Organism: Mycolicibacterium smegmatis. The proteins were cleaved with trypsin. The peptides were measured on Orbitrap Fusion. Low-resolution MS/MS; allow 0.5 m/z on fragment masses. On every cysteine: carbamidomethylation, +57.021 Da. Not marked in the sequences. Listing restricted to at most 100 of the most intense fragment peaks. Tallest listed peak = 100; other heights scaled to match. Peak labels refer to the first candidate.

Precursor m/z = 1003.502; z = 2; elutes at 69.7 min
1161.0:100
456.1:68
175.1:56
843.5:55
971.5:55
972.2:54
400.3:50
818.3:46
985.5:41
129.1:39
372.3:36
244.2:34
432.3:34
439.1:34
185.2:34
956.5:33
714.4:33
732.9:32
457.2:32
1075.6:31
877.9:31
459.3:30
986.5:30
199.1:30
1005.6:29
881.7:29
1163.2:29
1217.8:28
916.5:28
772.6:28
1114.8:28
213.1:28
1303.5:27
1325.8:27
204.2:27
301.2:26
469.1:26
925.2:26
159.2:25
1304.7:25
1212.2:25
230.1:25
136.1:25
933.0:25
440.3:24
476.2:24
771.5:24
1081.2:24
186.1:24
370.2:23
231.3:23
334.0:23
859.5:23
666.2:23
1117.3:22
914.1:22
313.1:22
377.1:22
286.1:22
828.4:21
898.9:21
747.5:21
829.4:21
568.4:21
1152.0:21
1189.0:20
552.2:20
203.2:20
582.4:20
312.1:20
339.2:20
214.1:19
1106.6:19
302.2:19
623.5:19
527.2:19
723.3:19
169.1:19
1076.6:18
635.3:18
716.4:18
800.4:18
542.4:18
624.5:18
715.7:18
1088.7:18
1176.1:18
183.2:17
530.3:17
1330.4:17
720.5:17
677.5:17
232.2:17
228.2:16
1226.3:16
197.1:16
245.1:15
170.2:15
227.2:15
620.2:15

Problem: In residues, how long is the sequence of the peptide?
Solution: It contains 20 residues.

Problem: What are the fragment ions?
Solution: 175.1 y1, 456.1 y4, 747.5 y7, 1075.6 y11, 1303.5 y13, 244.2 b2, 301.2 b3, 400.3 b4, 818.3 b8, 227.2 b2-NH3, 800.4 b8-H2O, 136.1 imm. Y, 1076.6 y11 iso1, 1304.7 y13 iso1

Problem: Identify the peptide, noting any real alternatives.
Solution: DKGVVGFDIAGAEAGYPPSR
Confidence in the match: 99%

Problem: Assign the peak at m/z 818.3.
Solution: The signal at m/z 818.3 is annotated b8: the first 8 residues (DKGVVGFD), charge 1+.

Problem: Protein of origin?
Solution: Adenosine deaminase (add, A0QT14), residues 175 to 194.

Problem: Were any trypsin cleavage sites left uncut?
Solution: 1, C-terminal to K2.